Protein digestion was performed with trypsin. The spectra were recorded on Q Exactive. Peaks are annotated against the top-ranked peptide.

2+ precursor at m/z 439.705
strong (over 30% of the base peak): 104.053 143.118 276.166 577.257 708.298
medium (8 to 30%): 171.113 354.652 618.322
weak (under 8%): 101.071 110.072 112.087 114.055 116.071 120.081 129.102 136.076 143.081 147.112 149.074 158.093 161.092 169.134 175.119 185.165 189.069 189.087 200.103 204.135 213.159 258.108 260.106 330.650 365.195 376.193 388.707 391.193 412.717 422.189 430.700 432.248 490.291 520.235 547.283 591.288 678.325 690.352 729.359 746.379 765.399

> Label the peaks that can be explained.
175.119 -> y1+ +R; 276.166 -> y2+ +T; 391.193 -> y3+ +D; 520.235 -> y4+ +E; 577.257 -> y5+ +G; 708.298 -> y6+ +M; 354.652 -> y6++; 171.113 -> b2+ +GI; 158.093 -> y1-NH3+; 143.118 -> a2+; 430.700 -> p-H2O++; 189.069 -> internal-MG; 104.053 -> immonium M; 112.087 -> immonium R-NH3

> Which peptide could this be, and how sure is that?
GIMGEDTR
Conf.: 99%

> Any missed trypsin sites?
No.

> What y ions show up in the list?
y1, y2, y3, y4, y5 and y6.